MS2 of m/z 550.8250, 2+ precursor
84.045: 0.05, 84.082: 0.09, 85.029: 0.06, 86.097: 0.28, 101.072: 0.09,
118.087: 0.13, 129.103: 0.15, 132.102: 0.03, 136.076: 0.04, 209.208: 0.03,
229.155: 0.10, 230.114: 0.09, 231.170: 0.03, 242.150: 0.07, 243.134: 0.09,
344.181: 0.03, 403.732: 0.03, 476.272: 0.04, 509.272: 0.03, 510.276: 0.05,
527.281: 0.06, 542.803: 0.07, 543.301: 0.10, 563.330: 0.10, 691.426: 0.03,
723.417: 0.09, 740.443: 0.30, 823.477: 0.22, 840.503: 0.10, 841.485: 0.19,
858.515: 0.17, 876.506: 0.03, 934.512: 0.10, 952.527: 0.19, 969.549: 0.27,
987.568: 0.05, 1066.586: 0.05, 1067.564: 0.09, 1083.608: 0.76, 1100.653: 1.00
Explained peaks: 132.102 y1+ +L, 740.443 b6+, 841.485 b7+ +T, 969.549 b8+ +Q, 242.150 y2-H2O+, 243.134 y2-NH3+, 344.181 y3-NH3+, 723.417 b6-NH3+, 823.477 b7-H2O+, 952.527 b8-NH3+, 476.272 b8-H2O++, 84.045 immonium Q-NH3, 84.082 immonium K-NH3, 86.097 immonium L/I, 101.072 immonium Q
Assignment: KVRDLQTQL
Est. probability: 90%
PTMs: none
Formula: C47H85N15O15
Monoisotopic mass: 1099.6350 Da
Error: +0.4 ppm
Bonds covered: 3 of 8
Species: Homo sapiens

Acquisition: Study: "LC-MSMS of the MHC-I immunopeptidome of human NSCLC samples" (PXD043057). Organism: Homo sapiens. Proteogenomic study of the MHC class I immunopeptidome of primary non-small cell lung cancer tumors, using sample-specific RNA-seq databases to identify MHC I-associated peptides and classify them as mutated or unmutated tumor antigens. All runs are tumor samples from individual patients, some injected twice, with no treatment or control groups. Sample conditions: material: lung tumor tissue; clinical group: non-small cell lung carcinoma; extract: MHC class I immunoprecipitation (W6/32), eluted peptides. No digest: the peptides were measured without adding a protease. The measurements were made on orbitrap.